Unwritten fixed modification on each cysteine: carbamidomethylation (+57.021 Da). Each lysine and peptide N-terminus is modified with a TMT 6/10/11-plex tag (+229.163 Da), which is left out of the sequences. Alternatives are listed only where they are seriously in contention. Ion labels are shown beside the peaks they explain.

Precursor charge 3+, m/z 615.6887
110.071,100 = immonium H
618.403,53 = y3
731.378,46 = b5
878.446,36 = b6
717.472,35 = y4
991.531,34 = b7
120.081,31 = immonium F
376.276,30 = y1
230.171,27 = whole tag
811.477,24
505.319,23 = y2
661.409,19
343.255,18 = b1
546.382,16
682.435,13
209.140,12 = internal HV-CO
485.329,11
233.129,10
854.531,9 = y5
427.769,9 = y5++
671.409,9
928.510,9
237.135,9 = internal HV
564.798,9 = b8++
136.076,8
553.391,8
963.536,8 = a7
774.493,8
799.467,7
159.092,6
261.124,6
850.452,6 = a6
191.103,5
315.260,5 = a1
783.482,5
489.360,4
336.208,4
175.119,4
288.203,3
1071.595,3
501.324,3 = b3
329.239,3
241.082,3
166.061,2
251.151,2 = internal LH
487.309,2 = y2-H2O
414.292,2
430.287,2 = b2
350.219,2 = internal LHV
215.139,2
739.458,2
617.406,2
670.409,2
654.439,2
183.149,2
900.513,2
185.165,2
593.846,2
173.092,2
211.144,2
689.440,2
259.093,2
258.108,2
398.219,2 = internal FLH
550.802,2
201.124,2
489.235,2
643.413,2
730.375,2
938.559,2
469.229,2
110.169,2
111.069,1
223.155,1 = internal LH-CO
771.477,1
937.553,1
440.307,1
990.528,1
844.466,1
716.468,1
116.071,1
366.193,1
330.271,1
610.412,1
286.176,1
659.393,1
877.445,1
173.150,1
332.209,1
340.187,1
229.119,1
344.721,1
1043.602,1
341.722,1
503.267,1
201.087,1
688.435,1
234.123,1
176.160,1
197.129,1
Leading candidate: LSADDFLHVIEK - almost certain
Calculated mass: 1844.0449 Da; Intensity explained: 66%; Bond coverage: 10 of 11; Observed mass: 1844.044 Da; Stretches of unproven order: none

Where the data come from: Sample: Synechococcus elongatus PCC 7942 = FACHB-805. Experimental condition: strain: PCC 7942; time: dawn; extract: soluble supernatant fraction. Digested with trypsin. Instrument = Orbitrap Fusion Lumos; fragmentation = HCD.